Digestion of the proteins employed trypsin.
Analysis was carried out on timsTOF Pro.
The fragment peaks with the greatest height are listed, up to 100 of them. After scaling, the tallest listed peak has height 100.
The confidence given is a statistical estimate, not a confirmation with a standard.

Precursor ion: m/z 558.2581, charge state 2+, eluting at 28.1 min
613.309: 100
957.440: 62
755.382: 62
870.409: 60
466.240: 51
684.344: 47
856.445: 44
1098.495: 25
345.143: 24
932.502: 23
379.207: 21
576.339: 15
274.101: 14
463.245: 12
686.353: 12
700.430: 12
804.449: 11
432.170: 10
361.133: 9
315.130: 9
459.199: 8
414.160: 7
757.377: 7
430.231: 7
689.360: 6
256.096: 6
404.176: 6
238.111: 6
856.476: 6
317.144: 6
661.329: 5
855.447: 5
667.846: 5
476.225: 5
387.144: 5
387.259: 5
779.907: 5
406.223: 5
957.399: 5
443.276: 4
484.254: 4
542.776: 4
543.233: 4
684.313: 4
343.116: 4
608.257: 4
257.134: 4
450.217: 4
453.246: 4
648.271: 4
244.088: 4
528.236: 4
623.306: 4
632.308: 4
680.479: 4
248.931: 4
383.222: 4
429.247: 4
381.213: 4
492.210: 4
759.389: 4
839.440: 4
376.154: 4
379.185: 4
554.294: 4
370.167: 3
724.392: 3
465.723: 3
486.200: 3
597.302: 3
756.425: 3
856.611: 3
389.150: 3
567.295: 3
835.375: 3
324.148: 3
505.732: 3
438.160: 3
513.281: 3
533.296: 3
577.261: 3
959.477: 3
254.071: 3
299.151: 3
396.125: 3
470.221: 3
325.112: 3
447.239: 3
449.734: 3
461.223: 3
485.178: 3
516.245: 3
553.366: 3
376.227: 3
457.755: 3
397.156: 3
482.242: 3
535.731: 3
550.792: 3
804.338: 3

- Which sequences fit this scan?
  SASDAAFSGFR, 99%

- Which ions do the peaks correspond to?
  * 379.207 = y3
* 466.240 = y4
* 613.309 = y5
* 684.344 = y6
* 755.382 = y7
* 870.409 = y8
* 957.440 = y9
* 361.133 = b4
* 432.170 = b5
* 470.221 = y9-H2O 2+
* 505.732 = y10-H2O 2+
* 414.160 = b5-H2O
* 404.176 = a5
* 274.101 = int(ASD)

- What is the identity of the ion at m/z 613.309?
  That's y5 at m/z 613.309, in other words the last 5 residues (FSGFR), charge 1+.

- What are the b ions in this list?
  b4 and b5.

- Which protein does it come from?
  Uncharacterized protein (CCNA_02676, A0A0H3CAD5), residues 5 to 15.